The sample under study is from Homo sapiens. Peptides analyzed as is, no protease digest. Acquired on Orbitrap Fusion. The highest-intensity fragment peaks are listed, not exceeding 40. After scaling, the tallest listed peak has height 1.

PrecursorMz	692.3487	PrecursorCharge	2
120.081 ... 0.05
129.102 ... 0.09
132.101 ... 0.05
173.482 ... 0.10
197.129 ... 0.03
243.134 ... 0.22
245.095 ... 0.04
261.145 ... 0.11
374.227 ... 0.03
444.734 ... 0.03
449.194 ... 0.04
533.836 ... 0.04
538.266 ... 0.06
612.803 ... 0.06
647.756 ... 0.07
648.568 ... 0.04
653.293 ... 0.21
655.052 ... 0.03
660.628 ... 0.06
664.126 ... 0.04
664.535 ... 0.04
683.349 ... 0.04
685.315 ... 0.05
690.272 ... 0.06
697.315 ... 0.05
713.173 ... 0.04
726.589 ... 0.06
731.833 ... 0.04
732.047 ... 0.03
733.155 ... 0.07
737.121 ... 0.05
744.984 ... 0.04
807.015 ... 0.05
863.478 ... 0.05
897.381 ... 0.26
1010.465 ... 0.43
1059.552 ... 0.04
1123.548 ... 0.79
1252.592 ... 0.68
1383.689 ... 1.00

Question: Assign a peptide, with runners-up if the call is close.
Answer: KFFDDPM(ox)LLEL
P(correct): 0.99
Close rivals: none

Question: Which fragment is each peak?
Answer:
- immonium F, 120.081
- y1, 132.101
- y2-H2O, 243.134
- internal-PM(ox), 245.095
- y2, 261.145
- y3, 374.227
- b7^2+, 449.194
- b4, 538.266
- b5, 653.293
- b7, 897.381
- b8, 1010.465
- b9-CH4SO, 1059.552
- b9, 1123.548
- b10, 1252.592
- prec, 1383.689

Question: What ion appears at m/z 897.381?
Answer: At m/z 897.381: b7, corresponding to the first 7 residues (KFFDDPM), charge 1+.

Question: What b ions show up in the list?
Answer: b4, b5, b7, b8, b9 and b10.

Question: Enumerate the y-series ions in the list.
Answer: y1, y2 and y3.

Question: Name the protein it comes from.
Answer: 116 kDa U5 small nuclear ribonucleoprotein component (EFTUD2, Q15029), residues 951 to 961.